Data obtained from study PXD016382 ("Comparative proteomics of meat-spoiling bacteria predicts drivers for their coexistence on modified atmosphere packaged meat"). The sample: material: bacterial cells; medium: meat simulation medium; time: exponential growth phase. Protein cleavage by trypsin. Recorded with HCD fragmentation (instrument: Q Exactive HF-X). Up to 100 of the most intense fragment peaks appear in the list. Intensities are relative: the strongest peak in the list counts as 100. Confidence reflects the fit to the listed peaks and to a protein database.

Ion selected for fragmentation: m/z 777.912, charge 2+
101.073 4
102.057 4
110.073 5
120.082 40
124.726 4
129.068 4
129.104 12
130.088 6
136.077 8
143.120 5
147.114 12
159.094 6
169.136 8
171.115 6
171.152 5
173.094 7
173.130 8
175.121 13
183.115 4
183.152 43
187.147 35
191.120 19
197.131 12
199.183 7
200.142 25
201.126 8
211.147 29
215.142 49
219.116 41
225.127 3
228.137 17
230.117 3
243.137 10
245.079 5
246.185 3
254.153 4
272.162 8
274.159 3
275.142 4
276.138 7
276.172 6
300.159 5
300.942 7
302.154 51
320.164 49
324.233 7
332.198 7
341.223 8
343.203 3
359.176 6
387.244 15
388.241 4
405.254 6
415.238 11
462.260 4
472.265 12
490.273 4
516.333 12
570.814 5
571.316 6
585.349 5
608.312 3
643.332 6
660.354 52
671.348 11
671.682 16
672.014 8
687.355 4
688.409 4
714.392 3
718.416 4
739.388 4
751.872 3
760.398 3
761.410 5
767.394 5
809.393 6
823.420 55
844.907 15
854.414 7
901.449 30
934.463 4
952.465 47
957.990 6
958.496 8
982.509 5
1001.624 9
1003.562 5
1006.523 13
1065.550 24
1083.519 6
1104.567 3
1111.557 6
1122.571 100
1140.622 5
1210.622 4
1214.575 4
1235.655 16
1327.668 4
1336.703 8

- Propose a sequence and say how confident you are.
  #1 FATIGLEYPTWTR - 99%

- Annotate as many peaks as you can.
  175.12: y1 +R, 276.17: y2 +T, 660.35: y5 +PTW, 823.42: y6 +Y, 952.47: y7 +E, 1065.55: y8 +L, 1122.57: y9 +G, 1235.66: y10 +I, 1336.70: y11 +T, 219.12: b2 +FA, 320.16: b3 +T, 490.27: b5 +IG, 643.33: y5-NH3, 1104.57: y9-H2O, 302.15: b3-H2O, 415.24: b4-H2O, 472.27: b5-H2O, 585.35: b6-H2O, 714.39: b7-H2O, 191.12: a2, 143.12: IG-CO internal, 171.12: IG internal, 173.09: AT internal, 187.15: TI-CO internal, 197.13: TI-H2O internal, 215.14: TI internal, 225.13: LE-H2O internal, 243.14: LE internal, 254.15: TIG-H2O internal, 272.16: TIG internal, 300.16: GLE internal, 343.20: ATIG internal, 102.06: immonium E, 120.08: immonium F, 136.08: immonium Y, 159.09: immonium W

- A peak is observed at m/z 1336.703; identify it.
  You are looking at y11 at m/z 1336.703, which corresponds to the last 11 residues (TIGLEYPTWTR), charge 1+.

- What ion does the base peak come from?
  The peak at m/z 1122.571 belongs to y9, i.e. the last 9 residues (GLEYPTWTR), charge 1+.

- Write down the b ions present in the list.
  b2, b3 and b5.